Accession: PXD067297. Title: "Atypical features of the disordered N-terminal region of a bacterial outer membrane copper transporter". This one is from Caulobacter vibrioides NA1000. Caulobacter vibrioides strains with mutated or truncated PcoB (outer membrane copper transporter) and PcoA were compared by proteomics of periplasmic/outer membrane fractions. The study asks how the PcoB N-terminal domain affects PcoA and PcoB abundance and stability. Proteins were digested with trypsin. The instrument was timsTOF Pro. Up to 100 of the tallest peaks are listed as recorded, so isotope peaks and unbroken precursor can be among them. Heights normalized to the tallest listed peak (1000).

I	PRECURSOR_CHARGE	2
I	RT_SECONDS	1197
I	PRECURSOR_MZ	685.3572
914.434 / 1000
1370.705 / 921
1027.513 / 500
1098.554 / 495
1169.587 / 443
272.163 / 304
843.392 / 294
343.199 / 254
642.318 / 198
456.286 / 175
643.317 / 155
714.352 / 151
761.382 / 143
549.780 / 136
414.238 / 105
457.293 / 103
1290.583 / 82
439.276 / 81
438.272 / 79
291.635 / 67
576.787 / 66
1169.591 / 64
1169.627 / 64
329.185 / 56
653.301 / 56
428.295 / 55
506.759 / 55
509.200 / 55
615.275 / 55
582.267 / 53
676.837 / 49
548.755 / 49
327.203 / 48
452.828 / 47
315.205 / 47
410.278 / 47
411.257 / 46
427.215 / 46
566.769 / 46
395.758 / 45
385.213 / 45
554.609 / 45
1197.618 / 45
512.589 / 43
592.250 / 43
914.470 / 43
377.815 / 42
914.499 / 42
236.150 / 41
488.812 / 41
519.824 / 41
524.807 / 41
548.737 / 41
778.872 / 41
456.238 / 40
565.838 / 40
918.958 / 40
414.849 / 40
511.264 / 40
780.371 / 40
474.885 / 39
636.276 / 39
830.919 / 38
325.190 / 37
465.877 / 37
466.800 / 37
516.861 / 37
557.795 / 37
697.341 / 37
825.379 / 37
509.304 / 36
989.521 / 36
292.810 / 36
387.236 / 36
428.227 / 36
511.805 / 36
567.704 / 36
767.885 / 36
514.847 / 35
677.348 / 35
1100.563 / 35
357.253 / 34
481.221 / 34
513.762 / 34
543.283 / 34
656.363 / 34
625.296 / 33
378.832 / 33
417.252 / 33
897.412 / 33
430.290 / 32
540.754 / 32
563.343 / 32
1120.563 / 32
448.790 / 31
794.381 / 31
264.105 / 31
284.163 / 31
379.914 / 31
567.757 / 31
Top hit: SLAALAEANTH[+57.0215]SK - toss-up; alternatively SLAALAEANTHSK[+57.0215] - long shot
The doubt is over which residue is modified.
Assignments for the first candidate: 428.227 y(3), 714.352 y(6), 843.392 y(7), 914.434 y(8), 1027.513 y(9), 1098.554 y(10), 549.780 y(10)++, 1169.591 y(11), 272.163 b(3), 343.199 b(4), 456.286 b(5), 656.363 b(7), 511.264 y(4)-H2O, 625.296 y(5)-H2O, 825.379 y(7)-H2O, 897.412 y(8)-NH3, 576.787 y(11)-NH3++, 325.190 b(4)-H2O, 438.272 b(5)-H2O, 509.304 b(6)-H2O, 315.205 a(4), 676.837 prec-NH3++, 327.203 int(AALA), 457.293 b(5) M+1